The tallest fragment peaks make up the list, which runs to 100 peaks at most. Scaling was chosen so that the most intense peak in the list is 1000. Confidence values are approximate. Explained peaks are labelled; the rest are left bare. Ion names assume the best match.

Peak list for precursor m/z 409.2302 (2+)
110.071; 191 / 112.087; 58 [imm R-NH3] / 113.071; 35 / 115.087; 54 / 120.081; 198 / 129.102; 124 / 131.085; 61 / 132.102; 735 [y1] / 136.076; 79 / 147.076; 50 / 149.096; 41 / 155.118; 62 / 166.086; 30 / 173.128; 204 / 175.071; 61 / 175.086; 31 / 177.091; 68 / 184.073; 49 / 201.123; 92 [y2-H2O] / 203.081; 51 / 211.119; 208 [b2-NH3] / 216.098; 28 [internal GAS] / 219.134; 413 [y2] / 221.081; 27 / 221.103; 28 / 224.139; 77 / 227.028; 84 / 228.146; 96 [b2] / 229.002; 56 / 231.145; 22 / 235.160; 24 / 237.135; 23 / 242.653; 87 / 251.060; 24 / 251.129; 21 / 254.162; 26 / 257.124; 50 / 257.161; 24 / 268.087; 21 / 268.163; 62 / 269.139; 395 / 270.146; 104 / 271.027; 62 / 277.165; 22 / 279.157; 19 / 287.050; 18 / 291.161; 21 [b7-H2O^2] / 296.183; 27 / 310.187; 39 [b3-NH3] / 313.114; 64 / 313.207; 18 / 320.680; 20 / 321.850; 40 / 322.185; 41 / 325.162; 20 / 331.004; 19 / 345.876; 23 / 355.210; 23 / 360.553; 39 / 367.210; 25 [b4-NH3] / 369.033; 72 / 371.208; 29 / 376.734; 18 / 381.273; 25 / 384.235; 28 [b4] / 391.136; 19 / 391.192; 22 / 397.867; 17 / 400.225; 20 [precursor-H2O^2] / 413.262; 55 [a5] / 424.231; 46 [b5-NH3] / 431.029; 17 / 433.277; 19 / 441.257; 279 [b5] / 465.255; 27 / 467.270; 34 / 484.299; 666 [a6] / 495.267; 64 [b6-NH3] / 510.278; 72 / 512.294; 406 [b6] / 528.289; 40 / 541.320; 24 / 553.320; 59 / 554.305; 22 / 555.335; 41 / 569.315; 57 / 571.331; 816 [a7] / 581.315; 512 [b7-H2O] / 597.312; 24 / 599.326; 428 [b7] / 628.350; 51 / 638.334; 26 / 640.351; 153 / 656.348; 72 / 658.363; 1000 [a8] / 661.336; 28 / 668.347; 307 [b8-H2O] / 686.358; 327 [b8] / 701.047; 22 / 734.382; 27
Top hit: ARVGGASSL, probability 99%
Elemental formula: C33H60N12O12
Matched intensity: 62%
Bond coverage: 6 of 8
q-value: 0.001
Neutral mass: 816.446 Da
Order taken from the database: A1-R2, V3-G4

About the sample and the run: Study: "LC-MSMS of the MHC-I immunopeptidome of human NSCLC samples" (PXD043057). Material from Homo sapiens was analysed. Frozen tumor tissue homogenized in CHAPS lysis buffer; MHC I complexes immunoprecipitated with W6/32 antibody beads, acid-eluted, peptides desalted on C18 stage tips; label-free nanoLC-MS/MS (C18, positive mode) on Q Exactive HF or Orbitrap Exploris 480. Sample conditions: material: lung tumor tissue; clinical group: non-small cell lung carcinoma; extract: MHC class I immunoprecipitation (W6/32), eluted peptides. No digest: the peptides were measured without adding a protease.